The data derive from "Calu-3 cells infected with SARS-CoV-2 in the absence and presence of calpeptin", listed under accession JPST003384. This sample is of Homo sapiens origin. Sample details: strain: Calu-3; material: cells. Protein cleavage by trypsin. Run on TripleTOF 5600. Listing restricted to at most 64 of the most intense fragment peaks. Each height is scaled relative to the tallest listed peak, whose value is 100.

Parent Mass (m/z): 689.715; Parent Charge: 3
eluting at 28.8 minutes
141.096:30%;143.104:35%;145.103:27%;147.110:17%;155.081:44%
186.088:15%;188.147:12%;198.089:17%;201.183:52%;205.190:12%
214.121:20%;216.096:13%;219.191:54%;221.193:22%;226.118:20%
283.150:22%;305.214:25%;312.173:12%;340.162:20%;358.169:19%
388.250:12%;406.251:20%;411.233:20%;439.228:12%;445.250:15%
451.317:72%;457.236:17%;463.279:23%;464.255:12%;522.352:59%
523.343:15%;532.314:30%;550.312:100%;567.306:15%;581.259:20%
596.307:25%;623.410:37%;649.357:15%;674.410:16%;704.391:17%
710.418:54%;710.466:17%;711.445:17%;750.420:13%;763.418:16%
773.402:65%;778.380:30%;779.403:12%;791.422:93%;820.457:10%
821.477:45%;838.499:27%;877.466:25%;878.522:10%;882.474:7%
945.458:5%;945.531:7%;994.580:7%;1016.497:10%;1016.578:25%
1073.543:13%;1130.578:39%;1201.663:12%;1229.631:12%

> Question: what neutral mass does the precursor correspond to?
With 1.00728 as the proton mass, (m/z − 1.00728) × 3 = 2066.123 Da.

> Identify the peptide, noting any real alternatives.
(+304.21)-TGSPGSPGAGGVQSTAK(+304.21)
Certainty: almost certain

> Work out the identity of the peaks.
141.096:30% ?;143.104:35% ?;145.103:27% ?;147.110:17% ?;155.081:44% int PG
186.088:15% int GAG;188.147:12% ?;198.089:17% int QS-H2O;201.183:52% ?;205.190:12% ?
214.121:20% ?;216.096:13% int QS;219.191:54% ?;221.193:22% ?;226.118:20% int PGA
283.150:22% ?;305.214:25% cleaved tag;312.173:12% ?;340.162:20% int PGAGG;358.169:19% ?
388.250:12% ?;406.251:20% ?;411.233:20% y5-NH3++;439.228:12% int PGAGGV;445.250:15% ?
451.317:72% y1;457.236:17% ?;463.279:23% b2;464.255:12% ?;522.352:59% y2
523.343:15% ?;532.314:30% b3-H2O;550.312:100% b3;567.306:15% ?;581.259:20% ?
596.307:25% ?;623.410:37% y3;649.357:15% ?;674.410:16% ?;704.391:17% b5
710.418:54% ?;710.466:17% ?;711.445:17% ?;750.420:13% y14-H2O++;763.418:16% a6
773.402:65% b6-H2O;778.380:30% ?;779.403:12% ?;791.422:93% b6;820.457:10% ?
821.477:45% y5-NH3;838.499:27% y5;877.466:25% ?;878.522:10% ?;882.474:7% ?
945.458:5% ?;945.531:7% ?;994.580:7% y7;1016.497:10% ?;1016.578:25% ?
1073.543:13% b10;1130.578:39% b11;1201.663:12% ?;1229.631:12% b12